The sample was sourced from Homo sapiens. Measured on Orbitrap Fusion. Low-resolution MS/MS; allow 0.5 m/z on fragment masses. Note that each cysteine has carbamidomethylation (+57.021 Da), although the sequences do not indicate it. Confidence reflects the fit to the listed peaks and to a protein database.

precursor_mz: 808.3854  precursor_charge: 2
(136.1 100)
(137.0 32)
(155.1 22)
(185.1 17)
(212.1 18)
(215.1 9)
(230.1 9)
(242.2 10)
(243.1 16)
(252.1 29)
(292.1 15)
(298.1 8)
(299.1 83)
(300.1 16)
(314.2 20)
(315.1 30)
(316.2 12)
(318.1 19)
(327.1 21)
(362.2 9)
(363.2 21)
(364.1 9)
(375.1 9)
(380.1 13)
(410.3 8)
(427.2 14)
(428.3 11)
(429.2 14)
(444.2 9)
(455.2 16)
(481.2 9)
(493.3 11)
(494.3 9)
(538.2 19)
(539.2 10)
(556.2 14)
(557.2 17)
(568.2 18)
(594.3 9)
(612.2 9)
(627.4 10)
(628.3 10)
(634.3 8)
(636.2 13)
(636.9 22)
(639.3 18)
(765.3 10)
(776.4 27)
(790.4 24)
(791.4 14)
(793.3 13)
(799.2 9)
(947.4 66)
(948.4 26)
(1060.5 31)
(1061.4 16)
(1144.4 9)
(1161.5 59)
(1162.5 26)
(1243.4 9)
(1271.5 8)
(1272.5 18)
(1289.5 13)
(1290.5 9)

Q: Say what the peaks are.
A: 155.1 (y1 +K[+8.0142]) | 318.1 (y2 +Y) | 481.2 (y3 +Y) | 568.2 (y4 +S) | 639.3 (y5 +A) | 776.4 (y6 +H) | 947.4 (y8 +GN) | 1060.5 (y9 +I) | 1161.5 (y10 +T) | 1289.5 (y11 +Q) | 327.1 (b2 +YY) | 455.2 (b3 +Q) | 556.2 (b4 +T) | 1271.5 (y11-H2O) | 538.2 (b4-H2O) | 299.1 (a2) | 427.2 (a3) | 948.4 (y8 M+1) | 1061.4 (y9 M+1) | 1162.5 (y10 M+1) | 1290.5 (y11 M+1)

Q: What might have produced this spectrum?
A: YYQTIGNHASYYK[+8.0142] - 99%

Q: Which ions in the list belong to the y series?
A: y1, y2, y3, y4, y5, y6, y8, y9, y10 and y11.

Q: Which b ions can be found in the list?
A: b2, b3 and b4.

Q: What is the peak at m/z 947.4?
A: Ion: y8. m/z: 947.4. Corresponds to the last 8 residues (GNHASYYK), charge 1+.